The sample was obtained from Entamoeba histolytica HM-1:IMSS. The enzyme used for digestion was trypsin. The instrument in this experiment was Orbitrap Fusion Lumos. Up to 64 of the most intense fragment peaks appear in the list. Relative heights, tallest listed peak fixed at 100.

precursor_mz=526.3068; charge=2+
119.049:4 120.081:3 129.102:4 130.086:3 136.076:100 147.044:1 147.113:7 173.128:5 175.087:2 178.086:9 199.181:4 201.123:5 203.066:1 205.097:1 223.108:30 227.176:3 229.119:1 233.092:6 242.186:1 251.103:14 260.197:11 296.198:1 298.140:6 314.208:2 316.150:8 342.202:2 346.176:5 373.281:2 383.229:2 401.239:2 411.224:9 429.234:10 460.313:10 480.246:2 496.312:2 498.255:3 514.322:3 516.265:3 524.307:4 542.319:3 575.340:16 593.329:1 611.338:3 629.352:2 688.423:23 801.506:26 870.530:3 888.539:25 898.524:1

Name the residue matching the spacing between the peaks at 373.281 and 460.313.
The gap equals 87.032 and corresponds to serine (S), which has a residue mass of 87.032.

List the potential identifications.
YSLLDSILK
Certainty: 99%
Next best: none

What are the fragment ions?
m/z 136.076: imm. Y
m/z 223.108: a2
m/z 801.506: y7
m/z 888.539: y8
m/z 688.423: y6
m/z 575.340: y5
m/z 251.103: b2
m/z 260.197: y2
m/z 429.234: int SLLD
m/z 460.313: y4
m/z 316.150: int LDS
m/z 147.113: y1
m/z 298.140: int LDS-H2O
m/z 233.092: b2-H2O
m/z 346.176: b3-H2O
m/z 173.128: int SL-CO
m/z 201.123: int SL
m/z 129.102: y1-H2O
m/z 199.181: int LL-CO
m/z 130.086: y1-NH3
m/z 870.530: y8-H2O
m/z 227.176: int LL
m/z 342.202: int LLD
m/z 373.281: y3
m/z 314.208: int SLL
m/z 296.198: int SLL-H2O
m/z 242.186: y2-H2O
m/z 229.119: int LD
m/z 203.066: int DS

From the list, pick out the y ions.
y1, y2, y3, y4, y5, y6, y7 and y8.